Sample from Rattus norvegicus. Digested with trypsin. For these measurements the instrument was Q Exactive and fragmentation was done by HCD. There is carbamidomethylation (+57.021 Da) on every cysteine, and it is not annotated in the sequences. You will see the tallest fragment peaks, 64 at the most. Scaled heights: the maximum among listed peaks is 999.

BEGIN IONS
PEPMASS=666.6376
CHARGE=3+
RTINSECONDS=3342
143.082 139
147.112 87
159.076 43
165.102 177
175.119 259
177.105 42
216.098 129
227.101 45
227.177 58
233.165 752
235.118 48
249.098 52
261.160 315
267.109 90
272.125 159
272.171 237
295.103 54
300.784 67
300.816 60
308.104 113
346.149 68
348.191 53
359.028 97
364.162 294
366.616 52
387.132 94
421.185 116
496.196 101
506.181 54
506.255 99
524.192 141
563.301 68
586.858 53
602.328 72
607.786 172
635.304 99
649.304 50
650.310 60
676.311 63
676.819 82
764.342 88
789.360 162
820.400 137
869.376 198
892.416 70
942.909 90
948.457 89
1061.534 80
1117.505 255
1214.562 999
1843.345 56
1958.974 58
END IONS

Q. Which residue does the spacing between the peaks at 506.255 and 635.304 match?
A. The residue matching the gap of 129.049 is glutamate (E), residue mass 129.043.

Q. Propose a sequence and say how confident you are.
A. IFCPEHPPQQEETTER
Estimated probability: 99%

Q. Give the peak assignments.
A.
* 1214.562 = y10
* 233.165 = a2
* 261.160 = b2
* 364.162 = int. PEH
* 175.119 = y1
* 1117.505 = y9
* 869.376 = y14++
* 607.786 = y10++
* 789.360 = y13++
* 524.192 = int. CPEH
* 421.185 = b3
* 308.104 = int. FC
* 635.304 = y5
* 506.255 = y4
* 387.132 = int. CPE
* 942.909 = y15++
* 267.109 = int. EH
* 764.342 = y6
* 346.149 = int. PEH-H2O
* 676.311 = y11++
* 249.098 = int. EH-H2O
* 235.118 = int. HP
* 227.101 = int. PE

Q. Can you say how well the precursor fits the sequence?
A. The deviation from the calculated m/z of 666.6389 is -2.0 ppm.

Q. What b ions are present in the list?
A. b2 and b3.